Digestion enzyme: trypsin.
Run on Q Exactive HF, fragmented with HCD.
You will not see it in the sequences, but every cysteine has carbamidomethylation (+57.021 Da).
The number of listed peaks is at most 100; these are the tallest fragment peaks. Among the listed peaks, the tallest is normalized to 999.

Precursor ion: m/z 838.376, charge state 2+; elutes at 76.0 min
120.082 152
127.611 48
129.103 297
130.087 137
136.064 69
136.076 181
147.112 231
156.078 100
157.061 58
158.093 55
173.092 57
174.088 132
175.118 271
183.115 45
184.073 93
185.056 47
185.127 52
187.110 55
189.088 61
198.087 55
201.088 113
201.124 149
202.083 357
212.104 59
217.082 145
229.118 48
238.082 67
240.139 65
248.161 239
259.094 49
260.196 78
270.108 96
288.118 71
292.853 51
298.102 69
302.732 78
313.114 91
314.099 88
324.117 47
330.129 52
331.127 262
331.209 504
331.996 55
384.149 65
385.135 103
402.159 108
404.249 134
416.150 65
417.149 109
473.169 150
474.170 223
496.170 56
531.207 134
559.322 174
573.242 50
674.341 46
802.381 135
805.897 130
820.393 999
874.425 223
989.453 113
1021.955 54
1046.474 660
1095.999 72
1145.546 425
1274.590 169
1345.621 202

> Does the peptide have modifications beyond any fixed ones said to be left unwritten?
No modification to report.

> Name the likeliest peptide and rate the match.
NSEAEVGDAEDLDGVR
P(correct): 99%
Runners-up: none close

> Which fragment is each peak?
175.12 y(1) +R, 331.21 y(3) +GV, 559.32 y(5) +LD, 674.34 y(6) +D, 874.43 y(8) +AE, 989.45 y(9) +D, 1046.47 y(10) +G, 1145.55 y(11) +V, 1274.59 y(12) +E, 1345.62 y(13) +A, 202.08 b(2) +NS, 331.13 b(3) +E, 402.16 b(4) +A, 531.21 b(5) +E, 158.09 y(1)-NH3, 184.07 b(2)-H2O, 185.06 b(2)-NH3, 313.11 b(3)-H2O, 314.10 b(3)-NH3, 384.15 b(4)-H2O, 385.14 b(4)-NH3, 174.09 a(2), 173.09 internal EA-CO, 189.09 internal SE-CO, 201.09 internal EA, 201.12 internal EV-CO, 217.08 internal SE, 229.12 internal EV, 270.11 internal SEA-H2O, 288.12 internal SEA, 330.13 internal EAE

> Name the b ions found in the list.
b2, b3, b4 and b5.

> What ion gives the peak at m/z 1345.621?
m/z 1345.621 is due to y(13), that is, the last 13 residues (AEVGDAEDLDGVR), charge 1+.

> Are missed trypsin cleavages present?
No site was missed.

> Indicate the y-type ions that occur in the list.
y1, y3, y5, y6, y8, y9, y10, y11, y12 and y13.